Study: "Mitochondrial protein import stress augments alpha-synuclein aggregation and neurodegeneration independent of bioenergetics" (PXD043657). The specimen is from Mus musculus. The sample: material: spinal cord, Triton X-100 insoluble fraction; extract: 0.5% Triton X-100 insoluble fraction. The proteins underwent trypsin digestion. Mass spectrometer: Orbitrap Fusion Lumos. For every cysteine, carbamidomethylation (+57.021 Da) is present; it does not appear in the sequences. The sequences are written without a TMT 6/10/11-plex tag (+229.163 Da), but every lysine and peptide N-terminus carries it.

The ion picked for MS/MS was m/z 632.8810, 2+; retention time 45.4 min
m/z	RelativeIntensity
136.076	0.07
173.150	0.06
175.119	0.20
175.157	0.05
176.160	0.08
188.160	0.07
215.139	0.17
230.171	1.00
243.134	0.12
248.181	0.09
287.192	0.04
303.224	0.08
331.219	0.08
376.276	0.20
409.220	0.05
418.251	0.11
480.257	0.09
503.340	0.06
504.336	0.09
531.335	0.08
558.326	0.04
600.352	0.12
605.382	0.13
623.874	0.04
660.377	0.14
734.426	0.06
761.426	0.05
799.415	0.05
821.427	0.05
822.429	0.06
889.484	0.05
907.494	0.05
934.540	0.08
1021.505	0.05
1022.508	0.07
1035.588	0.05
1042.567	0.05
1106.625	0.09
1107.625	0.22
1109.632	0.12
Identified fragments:
mz,ion
376.276,y1 +K
504.336,y2 +Q
605.382,y3 +T
734.426,y4 +E
934.540,y6 +SL
331.219,b1 +T
418.251,b2 +S
531.335,b3 +L
660.377,b4 +E
761.426,b5 +T
889.484,b6 +Q
303.224,a1
503.340,a3
623.874,parent-18^2
230.171,cleaved tag
Best match: TSLETQK
Conf.: 99%
Also possible: none
Mods: only the fixed ones | Chemical formula: C49[13C]8H99N11[15N]2O18 | Monoisotopic mass: 1263.7440 Da | Precursor error: +2.7 ppm | Neutral mass: 1263.747 Da | Residues the ladder does not order: none